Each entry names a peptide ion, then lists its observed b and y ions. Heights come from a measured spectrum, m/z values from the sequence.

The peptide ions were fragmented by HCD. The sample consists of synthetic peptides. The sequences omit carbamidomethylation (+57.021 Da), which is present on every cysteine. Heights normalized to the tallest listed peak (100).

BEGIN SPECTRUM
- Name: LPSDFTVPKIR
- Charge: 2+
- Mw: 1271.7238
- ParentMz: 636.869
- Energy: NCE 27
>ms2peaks
mz:175.119, ab:5, ann:y1
mz:211.144, ab:9, ann:b2
mz:288.203, ab:1, ann:y2
mz:298.176, ab:3, ann:b3
mz:413.203, ab:8, ann:b4
mz:430.771, ab:2, ann:y7(2+)
mz:488.285, ab:2, ann:y8(2+)
mz:513.351, ab:28, ann:y4
mz:531.801, ab:10, ann:y9(2+)
mz:560.271, ab:4, ann:b5
mz:580.327, ab:100, ann:y10(2+)
mz:612.419, ab:9, ann:y5
mz:661.319, ab:2, ann:b6
mz:713.467, ab:18, ann:y6
mz:760.388, ab:4, ann:b7
mz:860.535, ab:11, ann:y7
mz:975.562, ab:8, ann:y8
mz:985.535, ab:1, ann:b9
mz:1062.594, ab:26, ann:y9
mz:1098.619, ab:1, ann:b10
mz:1159.647, ab:4, ann:y10
END SPECTRUM

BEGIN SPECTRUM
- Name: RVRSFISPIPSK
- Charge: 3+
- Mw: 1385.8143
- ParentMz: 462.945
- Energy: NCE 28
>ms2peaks
mz:147.113, ab:12, ann:y1
mz:206.643, ab:1, ann:b3(2+)
mz:234.145, ab:8, ann:y2
mz:250.159, ab:1, ann:b4(2+)
mz:314.687, ab:1, ann:y6(2+)
mz:323.693, ab:1, ann:b5(2+)
mz:331.198, ab:32, ann:y3
mz:380.235, ab:2, ann:b6(2+)
mz:423.751, ab:17, ann:b7(2+)
mz:472.277, ab:9, ann:b8(2+)
mz:528.819, ab:100, ann:b9(2+)
mz:541.334, ab:2, ann:y5
mz:577.346, ab:4, ann:b10(2+)
mz:620.862, ab:23, ann:b11(2+)
mz:628.366, ab:3, ann:y6
mz:741.451, ab:1, ann:y7
END SPECTRUM

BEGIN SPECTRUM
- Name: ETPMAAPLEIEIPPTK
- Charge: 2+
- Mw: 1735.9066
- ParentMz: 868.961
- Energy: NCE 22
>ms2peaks
mz:147.113, ab:1, ann:y1
mz:231.098, ab:1, ann:b2
mz:345.213, ab:1, ann:y3
mz:442.266, ab:32, ann:y4
mz:459.191, ab:1, ann:b4
mz:530.228, ab:9, ann:b5
mz:568.832, ab:1, ann:y10(2+)
mz:601.265, ab:22, ann:b6
mz:604.350, ab:1, ann:y11(2+)
mz:684.393, ab:1, ann:y6
mz:753.915, ab:100, ann:y14(2+)
mz:797.477, ab:2, ann:y7
mz:804.439, ab:2, ann:y15(2+)
mz:926.519, ab:1, ann:y8
mz:1053.529, ab:1, ann:b10
mz:1136.656, ab:53, ann:y10
mz:1182.571, ab:2, ann:b11
mz:1207.693, ab:16, ann:y11
mz:1278.730, ab:6, ann:y12
mz:1295.655, ab:10, ann:b12
mz:1506.824, ab:2, ann:y14
END SPECTRUM

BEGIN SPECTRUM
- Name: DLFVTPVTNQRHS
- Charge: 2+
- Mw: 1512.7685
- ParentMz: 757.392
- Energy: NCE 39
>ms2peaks
mz:106.050, ab:4, ann:y1
mz:229.118, ab:100, ann:b2
mz:243.109, ab:12, ann:y2
mz:376.187, ab:49, ann:b3
mz:399.210, ab:4, ann:y3
mz:469.744, ab:13, ann:y8(2+)
mz:520.268, ab:5, ann:y9(2+)
mz:527.268, ab:4, ann:y4
mz:641.311, ab:9, ann:y5
mz:742.359, ab:20, ann:y6
mz:841.427, ab:10, ann:y7
mz:938.480, ab:69, ann:y8
mz:1039.528, ab:26, ann:y9
mz:1138.596, ab:10, ann:y10
END SPECTRUM